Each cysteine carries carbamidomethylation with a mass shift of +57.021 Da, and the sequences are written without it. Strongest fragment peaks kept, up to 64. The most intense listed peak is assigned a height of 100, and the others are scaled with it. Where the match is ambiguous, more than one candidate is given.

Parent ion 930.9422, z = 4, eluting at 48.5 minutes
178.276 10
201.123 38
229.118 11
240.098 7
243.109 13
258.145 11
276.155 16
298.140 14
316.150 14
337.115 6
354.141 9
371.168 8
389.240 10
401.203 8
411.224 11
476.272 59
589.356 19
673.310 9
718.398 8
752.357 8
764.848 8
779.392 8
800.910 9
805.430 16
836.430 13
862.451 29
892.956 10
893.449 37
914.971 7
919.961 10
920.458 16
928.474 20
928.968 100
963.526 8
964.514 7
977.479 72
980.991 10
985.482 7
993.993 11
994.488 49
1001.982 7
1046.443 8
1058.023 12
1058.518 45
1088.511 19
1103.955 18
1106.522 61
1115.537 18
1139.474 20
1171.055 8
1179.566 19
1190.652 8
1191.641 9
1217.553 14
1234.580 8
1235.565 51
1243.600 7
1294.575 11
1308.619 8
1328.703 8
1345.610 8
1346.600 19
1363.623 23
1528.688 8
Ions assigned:
* 276.155 = y2 +EK
* 389.240 = y3 +I
* 476.272 = y4 +S
* 589.356 = y5 +I
* 718.398 = y6 +E
* 805.430 = y7 +S
* 862.451 = y8 +G
* 977.479 = y9 +N[Deamidated]
* 1106.522 = y10 +E
* 1235.565 = y11 +E
* 1363.623 = y12 +Q
* 229.118 = b2 +DI
* 316.150 = b3 +S
* 752.357 = b7
* 964.514 = b9 +VI
* 1191.641 = b11 +NI
* 1328.703 = b12 +H
* 800.910 = b15^2 +TGN
* 836.430 = b16^2 +A
* 893.449 = b17^2 +N
* 928.968 = b18^2 +A
* 994.488 = b19^2 +M
* 1058.518 = b20^2 +Q
* 1115.537 = b21^2 +N
* 1179.566 = b22^2 +Q
* 1243.600 = b23^2 +Q
* 258.145 = y2-H2O
* 1088.511 = y10-H2O
* 1217.553 = y11-H2O
* 1345.610 = y12-H2O
* 1346.600 = y12-NH3
* 673.310 = y12-H2O^2
* 298.140 = b3-H2O
* 411.224 = b4-H2O
* 919.961 = b18-H2O^2
* 920.458 = b18-NH3^2
* 985.482 = b19-H2O^2
* 1171.055 = b22-NH3^2
* 1234.580 = b23-H2O^2
* 201.123 = a2
* 243.109 = internal QN
* 371.168 = internal QNQ
Candidate peptides:
1) DISIAN[Deamidated]HVINIHTGNANAMQNQQEEN[Deamidated]GSEISIEK (0.80)
2) DISIANHVIN[Deamidated]IHTGNANAMQNQQEEN[Deamidated]GSEISIEK (0.10)
Organism: Saccharomyces cerevisiae

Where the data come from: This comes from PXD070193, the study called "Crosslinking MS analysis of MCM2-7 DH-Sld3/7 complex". In terms of species, the sample is from Saccharomyces cerevisiae. The sample: run type: fraction series; material: purified MCM2-7 double hexamer-Sld3/Sld7 protein complex; treatment: BS3 crosslinking; dose: 5 mM BS3; extract: tryptic peptides, size exclusion enriched crosslinked peptides; fraction: SEC fraction 7. The digestion used trypsin. Spectra from Orbitrap Fusion Lumos.